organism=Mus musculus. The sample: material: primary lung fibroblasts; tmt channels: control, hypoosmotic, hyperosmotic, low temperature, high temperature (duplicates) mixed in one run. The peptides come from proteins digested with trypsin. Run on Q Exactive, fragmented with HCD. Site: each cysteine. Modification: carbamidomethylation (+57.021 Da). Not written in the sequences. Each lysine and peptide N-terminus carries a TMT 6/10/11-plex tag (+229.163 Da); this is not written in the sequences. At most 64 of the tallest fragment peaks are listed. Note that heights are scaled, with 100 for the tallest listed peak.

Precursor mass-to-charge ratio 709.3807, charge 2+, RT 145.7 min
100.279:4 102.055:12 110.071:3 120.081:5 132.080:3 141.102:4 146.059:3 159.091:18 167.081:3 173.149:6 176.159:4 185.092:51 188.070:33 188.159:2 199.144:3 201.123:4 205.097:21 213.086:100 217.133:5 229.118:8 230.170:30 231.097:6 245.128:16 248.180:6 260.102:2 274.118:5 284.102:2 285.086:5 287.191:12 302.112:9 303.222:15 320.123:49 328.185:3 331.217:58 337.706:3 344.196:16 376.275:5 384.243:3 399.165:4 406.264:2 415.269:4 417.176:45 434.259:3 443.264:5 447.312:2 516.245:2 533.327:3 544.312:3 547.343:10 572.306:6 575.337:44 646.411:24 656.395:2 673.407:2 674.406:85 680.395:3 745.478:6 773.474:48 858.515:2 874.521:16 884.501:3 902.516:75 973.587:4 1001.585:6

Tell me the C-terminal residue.
Tryptophan (W)

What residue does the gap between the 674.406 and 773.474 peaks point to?
Observed 99.068, residue mass 99.068, matched to valine (V).

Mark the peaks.
205.097 -> y1+; 320.123 -> y2+; 417.176 -> y3+; 516.245 -> y4+; 331.217 -> b1+; 575.337 -> b3+; 674.406 -> b4+; 773.474 -> b5+; 902.516 -> b6+; 1001.585 -> b7+; 302.112 -> y2-H2O+; 399.165 -> y3-H2O+; 656.395 -> b4-H2O+; 884.501 -> b6-H2O+; 303.222 -> a1+; 547.343 -> a3+; 646.411 -> a4+; 745.478 -> a5+; 874.521 -> a6+; 973.587 -> a7+; 185.092 -> internal PD-CO; 199.144 -> internal VV; 201.123 -> internal VE-CO; 213.086 -> internal PD; 217.133 -> internal PF-CO; 229.118 -> internal VE; 245.128 -> internal PF; 328.185 -> internal VVE; 344.196 -> internal PFV; 443.264 -> internal PFVV; 572.306 -> internal PFVVE; 102.055 -> Imm-E; 120.081 -> Imm-F; 159.091 -> Imm-W; 230.170 -> tag ion

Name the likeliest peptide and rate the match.
TPFVVEVPDW (high, 99%)

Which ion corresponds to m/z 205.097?
Ion: y1+. m/z: 205.097. Corresponds to the last residue (W), charge 1+.

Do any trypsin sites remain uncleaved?
Missed cleavages: none.